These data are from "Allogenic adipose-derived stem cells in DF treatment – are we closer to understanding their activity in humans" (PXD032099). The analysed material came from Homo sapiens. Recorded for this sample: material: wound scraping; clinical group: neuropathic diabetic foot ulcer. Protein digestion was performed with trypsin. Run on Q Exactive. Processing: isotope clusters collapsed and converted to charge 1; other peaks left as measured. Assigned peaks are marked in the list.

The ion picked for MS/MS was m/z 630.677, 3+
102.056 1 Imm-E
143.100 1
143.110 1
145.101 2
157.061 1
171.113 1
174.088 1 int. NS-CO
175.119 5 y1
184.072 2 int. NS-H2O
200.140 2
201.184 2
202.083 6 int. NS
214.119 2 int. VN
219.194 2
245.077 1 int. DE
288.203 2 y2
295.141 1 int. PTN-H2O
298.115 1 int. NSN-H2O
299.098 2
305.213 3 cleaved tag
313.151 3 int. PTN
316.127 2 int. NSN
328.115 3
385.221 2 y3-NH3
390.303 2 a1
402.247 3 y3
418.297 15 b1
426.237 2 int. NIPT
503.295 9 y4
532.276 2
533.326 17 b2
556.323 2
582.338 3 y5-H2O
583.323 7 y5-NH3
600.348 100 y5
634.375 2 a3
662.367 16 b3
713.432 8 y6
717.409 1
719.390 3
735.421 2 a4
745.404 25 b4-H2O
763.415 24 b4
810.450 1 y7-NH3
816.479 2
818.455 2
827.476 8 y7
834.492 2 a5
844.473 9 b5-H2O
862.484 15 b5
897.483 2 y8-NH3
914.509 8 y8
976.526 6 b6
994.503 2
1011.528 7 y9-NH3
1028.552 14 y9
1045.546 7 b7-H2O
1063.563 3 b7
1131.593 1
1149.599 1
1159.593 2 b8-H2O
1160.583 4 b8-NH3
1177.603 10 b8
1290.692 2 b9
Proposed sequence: (itraq8)-IDETVNSNIPTNLR
Estimated probability: 0.99
Modified residues: an iTRAQ 8-plex tag on the N-terminus
Chemical formula: C73[13C]7H136N23[15N]O28
Theoretical neutral mass: 1889.0161 Da
Matched intensity: 92%
Backbone bonds with an ion: 13 of 13
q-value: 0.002
Protein match: Fibrinogen beta chain (FGB, P02675)
Organism: Homo sapiens
Peptide ends: one end was not made by the enzyme